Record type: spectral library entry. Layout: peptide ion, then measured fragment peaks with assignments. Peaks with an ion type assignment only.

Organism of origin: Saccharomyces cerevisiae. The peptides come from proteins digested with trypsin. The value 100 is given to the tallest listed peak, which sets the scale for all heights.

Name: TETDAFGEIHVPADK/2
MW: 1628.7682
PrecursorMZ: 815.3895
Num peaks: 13
332.144 1 b3
430.229 18 y4
447.169 4 b4
490.209 3 a5
518.211 2 b5
665.277 4 b6
666.353 4 y6
700.345 4 y13²⁺
764.870 1 y14²⁺
779.436 1 y7
965.498 3 y9
1101.472 1 b10
1629.774 100 precursor
Confidence: almost certain, 99%

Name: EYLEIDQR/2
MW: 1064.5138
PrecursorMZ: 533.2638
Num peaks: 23
243.132 7 int(LE)
265.119 33 a2
266.149 2 y4²⁺
275.102 6 b2-H2O
293.114 13 b2
303.176 25 y2
357.176 2 int(IDQ)
378.200 2 a3
387.214 3 y6²⁺
388.189 8 b3-H2O
406.195 2 b3
418.202 33 y3
468.735 3 y7²⁺
471.242 1 int(LEID)
517.227 7 b4-H2O
524.258 3 precursor-H2O²⁺
531.285 71 y4
535.237 3 b4
642.319 18 y5-H2O
643.295 4 y5-NH3
660.328 100 y5
773.412 66 y6
936.477 3 y7
Confidence: almost certain, 99%